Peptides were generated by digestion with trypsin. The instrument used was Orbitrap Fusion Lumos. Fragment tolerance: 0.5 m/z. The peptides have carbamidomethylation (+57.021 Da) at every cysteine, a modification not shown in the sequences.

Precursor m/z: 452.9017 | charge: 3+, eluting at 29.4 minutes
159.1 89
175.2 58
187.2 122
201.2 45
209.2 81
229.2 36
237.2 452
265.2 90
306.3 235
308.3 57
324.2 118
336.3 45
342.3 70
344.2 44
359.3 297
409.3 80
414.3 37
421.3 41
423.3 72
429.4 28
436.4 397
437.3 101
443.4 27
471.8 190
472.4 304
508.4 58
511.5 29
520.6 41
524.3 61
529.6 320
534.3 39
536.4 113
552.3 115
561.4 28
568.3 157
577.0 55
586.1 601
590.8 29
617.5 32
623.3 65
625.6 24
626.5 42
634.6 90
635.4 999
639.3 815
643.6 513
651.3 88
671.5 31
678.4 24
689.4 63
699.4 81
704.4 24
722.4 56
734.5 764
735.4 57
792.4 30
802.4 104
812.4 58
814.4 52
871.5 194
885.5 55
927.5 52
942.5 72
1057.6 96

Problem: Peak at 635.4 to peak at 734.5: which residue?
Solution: The separation is 99.1, consistent with valine (V) at residue mass 99.1.

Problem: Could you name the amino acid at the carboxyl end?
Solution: The residue is arginine (R).

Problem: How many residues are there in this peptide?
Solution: Peptide length = 12 residues.

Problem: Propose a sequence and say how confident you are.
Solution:
1) ADLDAHVYLPSR (almost certain)

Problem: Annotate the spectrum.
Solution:
| m/z | ion |
|---|---|
| 635.4 | y5 |
| 734.5 | y6 |
| 586.1 | y10(2+) |
| 643.6 | y11(2+) |
| 436.4 | y7(2+) |
| 529.6 | y9(2+) |
| 472.4 | y4 |
| 359.3 | y3 |
| 871.5 | y7 |
| 471.8 | y8(2+) |
| 187.2 | b2 |
| 1057.6 | y9 |
| 634.6 | y11-H2O(2+) |
| 159.1 | a2 |
| 942.5 | y8 |
| 342.3 | y3-NH3 |
| 623.3 | b6 |
| 175.2 | y1 |
| 735.4 | y6 iso1 |
| 722.4 | b7 |
| 885.5 | b8 |
| 617.5 | y5-H2O |
| 443.4 | b8(2+) |
| 704.4 | b7-H2O |

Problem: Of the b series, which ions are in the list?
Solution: b2, b6, b7 and b8.

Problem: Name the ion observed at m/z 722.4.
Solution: m/z 722.4 is due to b7, that is, the first 7 residues (ADLDAHV), charge 1+.

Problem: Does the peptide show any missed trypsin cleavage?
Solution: It has none.

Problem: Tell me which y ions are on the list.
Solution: y1, y3, y4, y5, y6, y7, y8, y9, y10 and y11.